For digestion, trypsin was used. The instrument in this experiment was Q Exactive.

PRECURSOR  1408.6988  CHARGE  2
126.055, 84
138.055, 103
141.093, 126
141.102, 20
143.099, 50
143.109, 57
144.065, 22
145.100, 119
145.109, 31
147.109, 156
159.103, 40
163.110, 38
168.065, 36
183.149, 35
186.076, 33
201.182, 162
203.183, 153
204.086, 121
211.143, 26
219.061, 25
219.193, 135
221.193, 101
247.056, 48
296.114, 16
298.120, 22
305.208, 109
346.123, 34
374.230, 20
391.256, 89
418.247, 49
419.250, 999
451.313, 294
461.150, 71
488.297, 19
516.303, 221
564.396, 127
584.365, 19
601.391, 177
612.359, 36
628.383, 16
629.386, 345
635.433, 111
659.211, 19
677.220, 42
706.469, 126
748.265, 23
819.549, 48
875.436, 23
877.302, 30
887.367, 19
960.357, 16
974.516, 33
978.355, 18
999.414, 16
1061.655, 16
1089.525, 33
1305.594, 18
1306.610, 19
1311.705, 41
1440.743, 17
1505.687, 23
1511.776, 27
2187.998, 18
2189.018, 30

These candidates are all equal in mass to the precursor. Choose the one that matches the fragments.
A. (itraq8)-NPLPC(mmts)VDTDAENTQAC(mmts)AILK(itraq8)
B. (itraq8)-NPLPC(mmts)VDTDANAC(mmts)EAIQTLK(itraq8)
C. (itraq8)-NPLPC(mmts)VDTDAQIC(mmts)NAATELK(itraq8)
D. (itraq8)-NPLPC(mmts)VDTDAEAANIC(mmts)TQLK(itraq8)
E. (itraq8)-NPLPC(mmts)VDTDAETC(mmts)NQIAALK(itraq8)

Result: E, (itraq8)-NPLPC(mmts)VDTDAETC(mmts)NQIAALK(itraq8). Matches among the b and y ions: 14 for A, 12 for B, 12 for C, 14 for D and 18 for E.

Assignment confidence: firm
Interpreted peaks: 451.313 y1 | 564.396 y2 | 635.433 y3 | 706.469 y4 | 819.549 y5 | 1061.655 y7 | 1311.705 y9 | 1440.743 y10 | 1511.776 y11 | 2187.998 y17 | 419.250 b1 | 516.303 b2 | 629.386 b3 | 875.436 b5 | 974.516 b6 | 1089.525 b7 | 1305.594 b9 | 1505.687 b11 | 612.359 b3-17 | 391.256 a1 | 601.391 a3 | 183.149 internal-PL-28 | 211.143 internal-PL | 219.061 internal-PC(mmts)-28 | 247.056 internal-PC(mmts) | 346.123 internal-PC(mmts)V | 461.150 internal-PC(mmts)VD | 677.220 internal-PC(mmts)VDTD | 305.208 tag ion | 2189.018 y17 iso1